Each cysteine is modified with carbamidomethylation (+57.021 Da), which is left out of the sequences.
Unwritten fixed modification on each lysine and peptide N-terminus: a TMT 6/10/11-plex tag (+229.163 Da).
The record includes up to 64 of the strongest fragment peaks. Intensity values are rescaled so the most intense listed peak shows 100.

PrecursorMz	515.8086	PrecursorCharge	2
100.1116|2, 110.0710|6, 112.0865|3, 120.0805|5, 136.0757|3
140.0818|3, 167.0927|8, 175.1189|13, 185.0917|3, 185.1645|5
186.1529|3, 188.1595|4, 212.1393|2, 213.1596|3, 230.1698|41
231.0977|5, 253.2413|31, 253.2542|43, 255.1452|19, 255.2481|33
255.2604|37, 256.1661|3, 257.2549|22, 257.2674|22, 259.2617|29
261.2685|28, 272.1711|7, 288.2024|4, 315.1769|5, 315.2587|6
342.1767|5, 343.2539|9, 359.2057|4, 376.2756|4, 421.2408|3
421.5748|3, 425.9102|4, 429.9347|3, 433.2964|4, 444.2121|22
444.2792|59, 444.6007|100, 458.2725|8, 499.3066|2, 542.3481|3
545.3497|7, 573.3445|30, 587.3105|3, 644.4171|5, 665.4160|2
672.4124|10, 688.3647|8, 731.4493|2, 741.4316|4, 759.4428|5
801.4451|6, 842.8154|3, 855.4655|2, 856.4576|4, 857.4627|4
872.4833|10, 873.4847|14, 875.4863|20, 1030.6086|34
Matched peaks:
| m/z | ion |
|---|---|
| 175.12 | y1 |
| 272.17 | y2 |
| 359.21 | y3 |
| 458.27 | y4 |
| 587.31 | y5 |
| 688.36 | y6 |
| 343.25 | b1 |
| 573.34 | b3 |
| 672.41 | b4 |
| 759.44 | b5 |
| 255.15 | y2-17 |
| 342.18 | y3-17 |
| 741.43 | b5-18 |
| 315.26 | a1 |
| 545.35 | a3 |
| 644.42 | a4 |
| 731.45 | a5 |
| 1030.61 | prec |
| 112.09 | imm R-17 |
| 230.17 | tag ion |
Top candidate: LTEVSPR, probability 0.99
Modified residues: only the fixed ones | Elemental formula: C42[13C]4H80N11[15N]O14 | Calculated monoisotopic mass: 1029.6021 Da | Precursor mass error: +0.5 ppm | Backbone bonds with an ion: 6 of 6 | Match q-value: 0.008 | Protein match: Pre-mRNA-splicing factor CWC22 (MGAL_10B027643, A0A8B6H3T7) | Location: 1557-1563

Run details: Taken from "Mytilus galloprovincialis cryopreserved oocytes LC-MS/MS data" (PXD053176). The sample was obtained from Mytilus galloprovincialis. Experimental condition: material: oocytes; multiplexed conditions: seawater control, DMSO 1.5 M, ethylene glycol 1.5 M, each cryoprotectant with flash freezing or monitored slow freezing; fraction: 3. Proteins were proteolysed with trypsin. The data come from LTQ Orbitrap Elite.